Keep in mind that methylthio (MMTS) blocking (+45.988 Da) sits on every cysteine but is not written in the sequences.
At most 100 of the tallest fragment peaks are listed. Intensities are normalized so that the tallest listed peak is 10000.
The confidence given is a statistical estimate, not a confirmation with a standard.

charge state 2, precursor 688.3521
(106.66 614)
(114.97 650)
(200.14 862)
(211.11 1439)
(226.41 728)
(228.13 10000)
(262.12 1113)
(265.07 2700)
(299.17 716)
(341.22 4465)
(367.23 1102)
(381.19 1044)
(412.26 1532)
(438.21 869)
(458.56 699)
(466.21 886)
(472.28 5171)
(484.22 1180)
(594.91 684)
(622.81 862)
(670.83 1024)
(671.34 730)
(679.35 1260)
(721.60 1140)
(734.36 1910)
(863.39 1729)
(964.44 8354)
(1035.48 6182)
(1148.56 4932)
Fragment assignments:
472.28 → y4
734.36 → y6 +CL
863.39 → y7 +E
964.44 → y8 +T
1035.48 → y9 +A
1148.56 → y10 +L
228.13 → b2 +LN
341.22 → b3 +L
412.26 → b4 +A
622.81 → y11-H2O²⁺
211.11 → b2-NH3
200.14 → a2
679.35 → precursor-H2O²⁺
299.17 → internal NLA
ID: LNLATECLPLDK
How sure: confident, 99%
PTMs: only the fixed ones | Chemical formula: C59H102N14O19S2 | Share of listed intensity explained: 77% | Bonds covered: 6 of 11 | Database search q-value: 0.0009 | Protein match: tRNA methyltransferase 10 homolog C (TRMT10C, Q7L0Y3) | Residues: 329-340 | Taxon: Homo sapiens | Order not shown by the fragments: L1-N2, C7-L8, P9-K12

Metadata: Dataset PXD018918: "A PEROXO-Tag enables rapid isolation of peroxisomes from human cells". In terms of species, the sample is from Homo sapiens. Experimental condition: strain: HEK293T; material: whole-cell lysate; extract: none (whole-cell digest); pool: Control-PEROXO and HA-PEROXO cells combined, high pH fractionated. Digestion enzyme: trypsin. Acquisition instrument: Q Exactive HF-X.